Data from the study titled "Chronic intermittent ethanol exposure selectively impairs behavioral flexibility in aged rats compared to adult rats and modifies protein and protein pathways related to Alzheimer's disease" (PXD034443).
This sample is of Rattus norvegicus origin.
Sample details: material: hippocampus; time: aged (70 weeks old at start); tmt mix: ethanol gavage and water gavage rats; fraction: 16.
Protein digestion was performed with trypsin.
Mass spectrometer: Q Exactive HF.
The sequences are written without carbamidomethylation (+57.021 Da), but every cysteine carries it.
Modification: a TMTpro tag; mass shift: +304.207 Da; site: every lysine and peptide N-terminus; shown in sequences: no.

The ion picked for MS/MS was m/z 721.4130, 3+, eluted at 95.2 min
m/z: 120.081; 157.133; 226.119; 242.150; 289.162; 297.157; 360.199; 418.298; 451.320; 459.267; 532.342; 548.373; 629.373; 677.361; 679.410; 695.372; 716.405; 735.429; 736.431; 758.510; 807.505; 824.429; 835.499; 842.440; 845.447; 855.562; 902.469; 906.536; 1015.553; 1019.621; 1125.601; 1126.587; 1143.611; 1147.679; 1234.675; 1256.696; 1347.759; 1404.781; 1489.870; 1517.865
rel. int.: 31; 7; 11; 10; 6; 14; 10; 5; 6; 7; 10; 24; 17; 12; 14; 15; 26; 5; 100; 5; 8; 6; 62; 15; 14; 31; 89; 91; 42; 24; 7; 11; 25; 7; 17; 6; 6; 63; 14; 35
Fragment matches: 289.162 [y3+] | 360.199 [y4+] | 459.267 [y5+] | 629.373 [y7+] | 716.405 [y8+] | 845.447 [y9+] | 902.469 [y10+] | 1015.553 [y11+] | 1143.611 [y12+] | 1256.696 [y13+] | 418.298 [b1+] | 532.342 [b3+] | 679.410 [b4+] | 736.431 [b5+] | 835.499 [b6+] | 906.536 [b7+] | 1019.621 [b8+] | 1147.679 [b9+] | 1125.601 [y12-H2O+] | 1126.587 [y12-NH3+] | 807.505 [a6+] | 242.150 [int. IQ] | 120.081 [immonium F]
Interpretation: LGGFGVAIQLGESGLVAGGR (secure, 99%)
PTMs: only the fixed ones
Elemental formula: C90[13C]7H161N25[15N]2O28
Calculated mass: 2161.2180 Da
Share of listed intensity explained: 68%
Observed mass: 2161.217 Da
Order not shown by the fragments: G14-L15, G18-R20